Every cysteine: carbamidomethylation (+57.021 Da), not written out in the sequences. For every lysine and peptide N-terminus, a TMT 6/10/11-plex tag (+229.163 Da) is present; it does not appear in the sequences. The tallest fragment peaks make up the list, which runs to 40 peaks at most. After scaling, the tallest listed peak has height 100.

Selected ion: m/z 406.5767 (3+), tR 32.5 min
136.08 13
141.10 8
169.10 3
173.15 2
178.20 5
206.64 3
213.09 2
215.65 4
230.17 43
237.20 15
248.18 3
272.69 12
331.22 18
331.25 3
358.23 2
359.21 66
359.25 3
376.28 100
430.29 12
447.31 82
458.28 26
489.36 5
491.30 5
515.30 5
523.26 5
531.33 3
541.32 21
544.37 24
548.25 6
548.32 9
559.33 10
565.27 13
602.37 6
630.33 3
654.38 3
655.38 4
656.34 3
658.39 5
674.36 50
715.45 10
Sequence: EVTDPAK (prob. 98%)
Chemical formula: C48[13C]8H94N10[15N]2O17
Precursor error: +1.1 ppm
Explained intensity: 80%
Species: Mus musculus
Order not shown by the fragments: none
Fragment matches: 141.10 [internal PA-CO], 169.10 [internal PA], 213.09 [internal DP], 215.65 [y2-NH3++], 230.17 [whole tag], 272.69 [y3++], 331.22 [a1], 359.21 [b1], 359.25 [y1-NH3], 376.28 [y1], 430.29 [a2], 447.31 [y2], 458.28 [b2], 531.33 [a3], 541.32 [b3-H2O], 544.37 [y3], 559.33 [b3], 656.34 [b4-H2O], 674.36 [b4]

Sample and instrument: Species: Mus musculus. Sample details: run type: fraction series; material: liver; genotype: Hlcs floxed; time: 24 h fasted; tmt mix: eGFP-injected control and iCre-injected Hlcs liver knockout; fraction: 20. Proteins were proteolysed with trypsin. Mass spectrometer Orbitrap Fusion Lumos, fragmentation HCD.